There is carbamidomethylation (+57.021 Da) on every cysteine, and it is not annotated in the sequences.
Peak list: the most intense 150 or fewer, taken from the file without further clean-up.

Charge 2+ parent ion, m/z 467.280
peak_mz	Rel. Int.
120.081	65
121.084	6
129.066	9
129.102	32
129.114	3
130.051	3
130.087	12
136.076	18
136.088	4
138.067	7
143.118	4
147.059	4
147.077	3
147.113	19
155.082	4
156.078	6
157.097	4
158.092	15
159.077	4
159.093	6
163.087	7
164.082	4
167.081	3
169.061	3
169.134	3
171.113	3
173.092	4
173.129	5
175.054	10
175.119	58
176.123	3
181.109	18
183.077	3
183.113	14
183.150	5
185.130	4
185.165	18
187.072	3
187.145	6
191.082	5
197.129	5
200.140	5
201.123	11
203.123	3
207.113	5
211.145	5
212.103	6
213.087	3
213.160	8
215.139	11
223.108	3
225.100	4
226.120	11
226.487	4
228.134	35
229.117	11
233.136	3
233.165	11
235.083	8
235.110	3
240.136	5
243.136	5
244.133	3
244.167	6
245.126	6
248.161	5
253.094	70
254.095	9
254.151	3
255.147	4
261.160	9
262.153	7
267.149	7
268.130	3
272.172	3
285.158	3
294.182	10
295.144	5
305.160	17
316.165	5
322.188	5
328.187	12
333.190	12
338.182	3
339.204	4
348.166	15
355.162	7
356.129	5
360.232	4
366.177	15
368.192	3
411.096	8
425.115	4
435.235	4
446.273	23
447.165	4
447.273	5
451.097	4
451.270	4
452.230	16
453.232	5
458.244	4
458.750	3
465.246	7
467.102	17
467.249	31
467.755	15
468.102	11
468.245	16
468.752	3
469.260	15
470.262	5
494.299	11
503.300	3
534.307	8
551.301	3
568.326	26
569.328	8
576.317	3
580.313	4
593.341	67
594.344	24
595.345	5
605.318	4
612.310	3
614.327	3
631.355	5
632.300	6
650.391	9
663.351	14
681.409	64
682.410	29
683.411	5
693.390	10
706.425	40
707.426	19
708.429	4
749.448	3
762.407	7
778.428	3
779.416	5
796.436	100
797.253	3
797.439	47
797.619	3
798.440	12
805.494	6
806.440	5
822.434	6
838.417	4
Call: GAVIFLASR
Confidence in the match: 99%
Modified residues: none
Formula: C43H72N12O11
Monoisotopic mass: 932.5444 Da
Share of listed intensity explained: 27%
Backbone bonds with an ion: 7 of 8
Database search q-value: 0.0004
Residues whose order the peaks leave open: G1-A2
Peak identities: 175.12 -> y(1)+, 262.15 -> y(2)+, 333.19 -> y(3)+, 446.27 -> y(4)+, 593.34 -> y(5)+, 706.43 -> y(6)+, 805.49 -> y(7)+, 129.07 -> b(2)+, 228.13 -> b(3)+, 158.09 -> y(1)-NH3+, 245.13 -> y(2)-NH3+, 316.17 -> y(3)-NH3+, 576.32 -> y(5)-NH3+, 200.14 -> a(3)+, 360.23 -> VIF internal, 120.08 -> imm(F), 129.11 -> imm(R), 121.08 -> imm(F) M+1, 176.12 -> y(1)+ M+1, 447.27 -> y(4)+ M+1, 594.34 -> y(5)+ M+1, 595.35 -> y(5)+ M+2, 707.43 -> y(6)+ M+1, 708.43 -> y(6)+ M+2
Probable co-eluting peptide: HDLVFFR (2+), giving 253.09 -> b(2)+, 322.19 -> y(2)+, 366.18 -> b(3)+, 465.25 -> b(4)+, 469.26 -> y(3)+, 568.33 -> y(4)+, 612.31 -> b(5)+, 681.41 -> y(5)+, 796.44 -> y(6)+

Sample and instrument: Sample organism: Sporothrix sp. Digestion protease: trypsin. Spectra were acquired by HCD fragmentation; the instrument was Orbitrap Exploris 480.